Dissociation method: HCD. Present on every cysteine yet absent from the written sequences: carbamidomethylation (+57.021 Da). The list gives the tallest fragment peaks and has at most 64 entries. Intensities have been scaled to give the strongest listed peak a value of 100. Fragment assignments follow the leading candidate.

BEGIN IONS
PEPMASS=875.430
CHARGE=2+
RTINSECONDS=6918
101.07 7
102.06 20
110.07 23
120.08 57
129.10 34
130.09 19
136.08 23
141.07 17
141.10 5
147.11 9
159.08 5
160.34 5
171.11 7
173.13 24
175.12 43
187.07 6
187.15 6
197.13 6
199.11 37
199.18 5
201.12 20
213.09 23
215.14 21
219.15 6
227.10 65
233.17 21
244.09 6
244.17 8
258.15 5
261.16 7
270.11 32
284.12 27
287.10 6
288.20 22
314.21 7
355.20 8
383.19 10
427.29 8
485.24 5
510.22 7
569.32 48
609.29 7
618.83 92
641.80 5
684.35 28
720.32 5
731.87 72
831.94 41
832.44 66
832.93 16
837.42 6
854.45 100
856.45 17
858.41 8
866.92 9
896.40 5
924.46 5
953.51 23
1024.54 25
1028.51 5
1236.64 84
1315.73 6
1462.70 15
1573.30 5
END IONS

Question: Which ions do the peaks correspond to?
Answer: 175.12 y1; 288.20 y2; 569.32 y5; 684.35 y6; 854.45 y8; 953.51 y9; 1024.54 y10; 1236.64 y12; 618.83 y12(2+); 731.87 y14(2+); 159.08 b2; 896.40 b9; 837.42 y8-NH3; 141.07 b2-H2O; 270.11 b3-H2O; 866.92 precursor-NH3(2+); 171.11 int. AV; 187.07 int. DA; 199.11 int. EP-CO; 213.09 int. PD; 227.10 int. EP; 284.12 int. PDA; 383.19 int. PDAV; 609.29 int. PEPDAV; 102.06 Imm-E; 110.07 Imm-H

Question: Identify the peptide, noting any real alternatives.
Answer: GTEPEPDAVGLDSGHIR
Estimated probability: 99%
Other candidates: n/a